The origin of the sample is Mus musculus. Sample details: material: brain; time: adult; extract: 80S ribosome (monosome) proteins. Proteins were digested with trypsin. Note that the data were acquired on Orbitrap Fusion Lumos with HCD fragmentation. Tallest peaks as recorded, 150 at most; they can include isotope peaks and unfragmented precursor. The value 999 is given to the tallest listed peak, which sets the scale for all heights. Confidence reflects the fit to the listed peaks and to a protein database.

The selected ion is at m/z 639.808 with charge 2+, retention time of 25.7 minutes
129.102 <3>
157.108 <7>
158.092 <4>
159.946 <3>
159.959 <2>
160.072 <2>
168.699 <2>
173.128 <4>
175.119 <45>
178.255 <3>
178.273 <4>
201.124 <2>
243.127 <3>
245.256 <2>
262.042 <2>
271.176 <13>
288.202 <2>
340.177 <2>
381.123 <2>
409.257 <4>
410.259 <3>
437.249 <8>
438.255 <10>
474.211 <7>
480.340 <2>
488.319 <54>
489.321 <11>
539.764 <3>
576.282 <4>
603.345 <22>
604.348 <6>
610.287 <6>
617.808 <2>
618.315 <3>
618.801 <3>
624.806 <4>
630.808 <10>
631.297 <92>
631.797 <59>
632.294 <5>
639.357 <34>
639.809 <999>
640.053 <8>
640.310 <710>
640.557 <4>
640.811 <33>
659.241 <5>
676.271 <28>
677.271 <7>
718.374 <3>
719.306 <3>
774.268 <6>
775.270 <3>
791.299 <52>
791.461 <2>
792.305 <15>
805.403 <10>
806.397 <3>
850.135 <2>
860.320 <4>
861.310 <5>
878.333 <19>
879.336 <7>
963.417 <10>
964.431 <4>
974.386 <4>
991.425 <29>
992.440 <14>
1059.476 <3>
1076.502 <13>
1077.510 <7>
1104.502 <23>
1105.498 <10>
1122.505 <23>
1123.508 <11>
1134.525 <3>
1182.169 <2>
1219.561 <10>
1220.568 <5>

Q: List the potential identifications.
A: RMGESDDSILR
Reliability: 99%

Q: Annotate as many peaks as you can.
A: 639.809 = p^2+, 640.310 = p^2+ iso1, 631.297 = p-NH3^2+, 631.797 = p-NH3^2+ iso1, 488.319 = y4, 791.299 = b7, 175.119 = y1, 640.811 = p^2+ iso2, 676.271 = b6, 1122.505 = y10, 1104.502 = b10, 603.345 = y5, 878.333 = b8, 792.305 = b7 iso1, 271.176 = y2-NH3, 1076.502 = a10, 1123.508 = y10 iso1, 489.321 = y4 iso1, 805.403 = y7, 630.808 = p-H2O^2+, 1105.498 = b10 iso1, 157.108 = y1-H2O, 1077.510 = a10 iso1, 677.271 = b6 iso1, 879.336 = b8 iso1, 474.211 = b4, 774.268 = b7-NH3, 604.348 = y5 iso1, 632.294 = p-NH3^2+ iso2, 861.310 = b8-NH3, 659.241 = b6-NH3, 974.386 = b9-NH3, 860.320 = b8-H2O, 173.128 = int(SI-CO), 158.092 = y1-NH3, 775.270 = b7-NH3 iso1, 718.374 = y6, 288.202 = y2, 201.124 = int(SI)

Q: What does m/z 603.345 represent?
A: The peak at m/z 603.345 is y5: the last 5 residues (DSILR), charge 1+.

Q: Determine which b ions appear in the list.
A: b4, b6, b7, b8 and b10.

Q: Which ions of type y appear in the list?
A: y1, y2, y4, y5, y6, y7 and y10.